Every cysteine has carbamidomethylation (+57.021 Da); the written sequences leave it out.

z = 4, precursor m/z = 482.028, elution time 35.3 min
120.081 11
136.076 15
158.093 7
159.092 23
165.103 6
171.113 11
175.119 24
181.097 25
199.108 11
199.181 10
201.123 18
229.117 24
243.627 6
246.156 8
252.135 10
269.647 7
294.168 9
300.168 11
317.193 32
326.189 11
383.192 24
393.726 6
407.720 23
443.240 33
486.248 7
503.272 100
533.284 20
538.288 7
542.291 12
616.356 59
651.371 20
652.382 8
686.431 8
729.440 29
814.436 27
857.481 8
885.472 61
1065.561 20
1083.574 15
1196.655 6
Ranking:
* RHPFLYAPTILLWAAR (99%)
Chemical formula: C94H141N25O19
Intensity explained: 85%
Source protein: Alpha-fetoprotein (AFP, P02771)
Position in protein: 169-184
Organism: Homo sapiens
Observed mass: 1924.083 Da
Residues whose order the peaks leave open: R1-H2, P3-F4, P8-T9
Explained peaks: 120.081 immonium F | 136.076 immonium Y | 158.093 y1-NH3 | 159.092 immonium W | 171.113 int PT-CO | 175.119 y1 | 181.097 int PT-H2O | 199.108 int PT | 243.627 y4-NH3(2+) | 246.156 y2 | 269.647 b4(2+) | 294.168 b2 | 300.168 y3-NH3 | 317.193 y3 | 326.189 b5(2+) | 407.720 b6(2+) | 443.240 b7(2+) | 486.248 y4-NH3 | 503.272 y4 | 533.284 b9-H2O(2+) | 538.288 b4 | 542.291 b9(2+) | 616.356 y5 | 651.371 b5 | 729.440 y6 | 814.436 b6 | 857.481 a7 | 885.472 b7 | 1065.561 b9-H2O | 1083.574 b9 | 1196.655 b10

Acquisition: The sample originates from Homo sapiens. Protease used: trypsin. The mass spectrometer used was Q Exactive HF, with HCD as the fragmentation method.